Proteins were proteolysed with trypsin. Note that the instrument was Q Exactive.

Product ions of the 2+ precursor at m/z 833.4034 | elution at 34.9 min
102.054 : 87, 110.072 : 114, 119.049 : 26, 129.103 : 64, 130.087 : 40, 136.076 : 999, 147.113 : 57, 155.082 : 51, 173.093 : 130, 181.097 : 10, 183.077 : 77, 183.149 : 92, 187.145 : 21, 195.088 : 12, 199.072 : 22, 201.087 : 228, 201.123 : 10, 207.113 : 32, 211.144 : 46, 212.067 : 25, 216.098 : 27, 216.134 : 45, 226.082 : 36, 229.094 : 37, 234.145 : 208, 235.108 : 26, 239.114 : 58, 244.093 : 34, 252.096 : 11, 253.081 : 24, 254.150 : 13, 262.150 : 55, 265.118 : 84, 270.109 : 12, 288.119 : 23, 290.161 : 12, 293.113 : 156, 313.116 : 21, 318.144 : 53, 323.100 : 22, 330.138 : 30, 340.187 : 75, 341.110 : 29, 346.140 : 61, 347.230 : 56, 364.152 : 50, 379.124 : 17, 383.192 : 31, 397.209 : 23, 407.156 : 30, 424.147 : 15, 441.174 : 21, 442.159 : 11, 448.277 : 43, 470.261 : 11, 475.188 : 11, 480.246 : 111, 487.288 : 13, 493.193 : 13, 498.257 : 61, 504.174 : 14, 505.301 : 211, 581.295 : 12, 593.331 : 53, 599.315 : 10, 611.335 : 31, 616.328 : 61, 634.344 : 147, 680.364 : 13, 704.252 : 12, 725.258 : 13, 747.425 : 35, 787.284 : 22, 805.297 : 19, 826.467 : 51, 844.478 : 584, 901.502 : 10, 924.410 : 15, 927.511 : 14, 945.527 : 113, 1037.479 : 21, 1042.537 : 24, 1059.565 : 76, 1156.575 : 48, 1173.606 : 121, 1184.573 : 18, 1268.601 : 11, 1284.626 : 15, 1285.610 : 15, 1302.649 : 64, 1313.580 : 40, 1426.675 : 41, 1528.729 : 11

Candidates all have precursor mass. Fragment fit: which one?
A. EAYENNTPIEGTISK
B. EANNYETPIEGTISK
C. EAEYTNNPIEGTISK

Candidate A.

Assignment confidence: 99%
Peak annotations:
* 136.076 = imm. Y
* 844.478 = y8
* 201.087 = b2
* 505.301 = y5
* 234.145 = y2
* 293.113 = internal YE
* 634.344 = y6
* 173.093 = a2
* 1173.606 = y11
* 945.527 = y9
* 183.149 = internal PI-CO
* 102.054 = a1
* 265.118 = internal YE-CO
* 183.077 = b2-H2O
* 1059.565 = y10
* 340.187 = internal PIE
* 1302.649 = y12
* 129.103 = y1-H2O
* 616.328 = y6-H2O
* 346.140 = b3-H2O
* 498.257 = internal PIEGT
* 147.113 = y1
* 347.230 = y3
* 826.467 = y8-H2O
* 364.152 = b3
* 211.144 = internal PI
* 216.134 = y2-H2O
* 448.277 = y4
* 130.087 = y1-NH3
* 229.094 = internal NN
* 226.082 = internal EN-H2O
* 747.425 = y7
* 244.093 = internal EN
* 207.113 = internal AY-CO
* 330.138 = internal NNT
* 407.156 = internal YEN
* 216.098 = internal NT
* 235.108 = internal AY
* 1042.537 = y10-NH3
* 397.209 = internal PIEG
* 288.119 = internal EGT
* 805.297 = b7-NH3
* 927.511 = y9-H2O
* 493.193 = b4
* 487.288 = y5-H2O
* 270.109 = internal EGT-H2O
* 704.252 = b6-NH3
* 201.123 = internal IS